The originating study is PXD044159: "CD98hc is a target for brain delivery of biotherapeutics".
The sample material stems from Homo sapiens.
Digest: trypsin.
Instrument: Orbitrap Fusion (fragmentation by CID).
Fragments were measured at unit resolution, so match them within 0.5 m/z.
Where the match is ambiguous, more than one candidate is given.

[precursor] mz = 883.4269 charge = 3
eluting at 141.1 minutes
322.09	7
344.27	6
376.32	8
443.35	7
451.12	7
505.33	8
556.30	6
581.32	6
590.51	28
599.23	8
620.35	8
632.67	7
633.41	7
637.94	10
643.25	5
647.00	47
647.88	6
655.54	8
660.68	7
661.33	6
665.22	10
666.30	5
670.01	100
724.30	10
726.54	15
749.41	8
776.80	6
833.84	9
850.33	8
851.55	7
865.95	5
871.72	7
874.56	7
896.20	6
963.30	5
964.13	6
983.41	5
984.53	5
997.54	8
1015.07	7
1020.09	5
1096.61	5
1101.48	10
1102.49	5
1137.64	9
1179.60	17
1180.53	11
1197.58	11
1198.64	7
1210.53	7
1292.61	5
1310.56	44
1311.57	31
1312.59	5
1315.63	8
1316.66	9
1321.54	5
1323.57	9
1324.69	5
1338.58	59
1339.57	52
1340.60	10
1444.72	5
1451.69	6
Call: HSTGIDIGDSLTIPDEFTEDEK(+229.16) (0.99)
Precursor mass error: -4.3 ppm; Protein match: Mitochondrial adenyl nucleotide antiporter SLC25A24 (SLC25A24, Q6NUK1); Residues: 168-189; Taxon: Homo sapiens; Observed mass: 2647.259 Da; Order taken from the database: H1-I7, G8-D9, P14-E16
Annotation:
mz,ion
376.32,y1
505.33,y2
590.51,b12-H2O²⁺
599.23,b12²⁺
620.35,y3
647.00,b13-H2O²⁺
670.01,y9²⁺
724.30,b7
726.54,y10²⁺
749.41,y4
776.80,y11²⁺
833.84,y12²⁺
850.33,y5
896.20,b9
983.41,b10
997.54,y6
1015.07,b19²⁺
1096.61,b11
1179.60,b12-H2O
1180.53,b12-H2O M+1
1197.58,b12
1198.64,b12 M+1
1292.61,b13-H2O
1310.56,b13
1311.57,b13 M+1
1321.54,y9-NH3
1338.58,y9
1339.57,y9 M+1
1451.69,y10